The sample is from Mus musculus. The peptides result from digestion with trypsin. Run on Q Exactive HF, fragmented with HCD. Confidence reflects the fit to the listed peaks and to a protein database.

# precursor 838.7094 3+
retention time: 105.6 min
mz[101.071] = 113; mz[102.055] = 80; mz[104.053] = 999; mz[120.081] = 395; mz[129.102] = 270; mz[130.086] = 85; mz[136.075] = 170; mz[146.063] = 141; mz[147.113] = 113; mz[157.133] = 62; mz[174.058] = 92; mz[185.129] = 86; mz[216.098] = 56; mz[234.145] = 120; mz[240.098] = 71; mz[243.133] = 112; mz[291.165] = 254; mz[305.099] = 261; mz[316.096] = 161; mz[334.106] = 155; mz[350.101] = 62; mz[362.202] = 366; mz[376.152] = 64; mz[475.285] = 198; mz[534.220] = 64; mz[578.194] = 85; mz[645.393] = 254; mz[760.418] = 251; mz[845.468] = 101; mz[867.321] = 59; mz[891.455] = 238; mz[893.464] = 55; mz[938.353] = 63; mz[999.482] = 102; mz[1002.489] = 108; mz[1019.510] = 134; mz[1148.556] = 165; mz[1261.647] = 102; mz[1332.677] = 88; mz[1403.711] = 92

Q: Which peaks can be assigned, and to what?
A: 101.071 [immonium Q]; 102.055 [immonium E]; 104.053 [immonium M]; 129.102 [y1-H2O]; 130.086 [y1-NH3]; 146.063 [a1]; 147.113 [y1]; 157.133 [internal LA-CO]; 174.058 [b1]; 185.129 [internal LA]; 216.098 [internal AGS]; 234.145 [y2]; 243.133 [internal LE]; 291.165 [y3]; 305.099 [b2]; 316.096 [internal MSD-H2O]; 334.106 [internal MSD]; 350.101 [internal SDM(ox)]; 362.202 [y4]; 376.152 [internal DM(ox)L]; 475.285 [y5]; 578.194 [b5]; 645.393 [y7]; 760.418 [y8]; 891.455 [y9]; 1002.489 [y10-NH3]; 1019.510 [y10]; 1148.556 [y11]; 1261.647 [y12]; 1332.677 [y13]; 1403.711 [y14]

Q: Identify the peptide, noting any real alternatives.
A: (ac)-MMSDASDM(ox)LAAALEQMDGIIAGSK
Match confidence: 0.99

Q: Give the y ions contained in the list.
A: y1, y2, y3, y4, y5, y7, y8, y9, y10, y11, y12, y13 and y14.

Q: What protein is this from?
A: Liprin-beta-1 (Ppfibp1, Q8C8U0), residues 1 to 24.

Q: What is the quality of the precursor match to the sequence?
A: Theoretical m/z = 838.7125, thus error = -3.7 ppm.